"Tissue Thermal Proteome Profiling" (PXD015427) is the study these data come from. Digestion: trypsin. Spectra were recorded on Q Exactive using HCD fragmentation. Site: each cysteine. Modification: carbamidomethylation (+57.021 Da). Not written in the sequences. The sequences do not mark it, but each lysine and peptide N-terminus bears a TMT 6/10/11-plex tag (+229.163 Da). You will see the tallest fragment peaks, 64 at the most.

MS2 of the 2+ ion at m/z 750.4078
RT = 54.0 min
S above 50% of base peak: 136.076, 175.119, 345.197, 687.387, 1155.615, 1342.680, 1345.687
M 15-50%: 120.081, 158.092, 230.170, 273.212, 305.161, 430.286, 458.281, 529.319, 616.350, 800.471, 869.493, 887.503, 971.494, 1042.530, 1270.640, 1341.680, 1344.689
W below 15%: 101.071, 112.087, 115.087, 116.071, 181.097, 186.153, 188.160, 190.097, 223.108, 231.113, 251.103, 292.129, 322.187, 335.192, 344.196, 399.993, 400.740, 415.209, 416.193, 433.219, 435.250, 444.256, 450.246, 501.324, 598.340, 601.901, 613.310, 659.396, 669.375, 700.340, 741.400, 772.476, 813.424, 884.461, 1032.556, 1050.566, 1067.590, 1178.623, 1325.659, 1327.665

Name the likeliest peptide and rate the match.
DLASALSYQFR (firm)

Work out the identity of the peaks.
y1 175.119
y2 322.187
y3 450.246
y4 613.310
y5 700.340
y6 813.424
y7 884.461
y8 971.494
y9 1042.530
y10 1155.615
b1 345.197
b2 458.281
b3 529.319
b4 616.350
b5 687.387
b6 800.471
b7 887.503
b8 1050.566
b9 1178.623
y1-NH3 158.092
y2-NH3 305.161
y3-NH3 433.219
b4-H2O 598.340
b5-H2O 669.375
b7-H2O 869.493
b8-H2O 1032.556
a2 430.286
a3 501.324
a5 659.396
a6 772.476
p-H2O^2 741.400
internal-SY-CO 223.108
internal-SY 251.103
internal-YQ 292.129
imm Q 101.071
imm R-NH3 112.087
imm F 120.081
imm Y 136.076
tag ion 230.170

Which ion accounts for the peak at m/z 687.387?
m/z 687.387 is assigned as b5, that is, the first 5 residues (DLASA), charge 1+.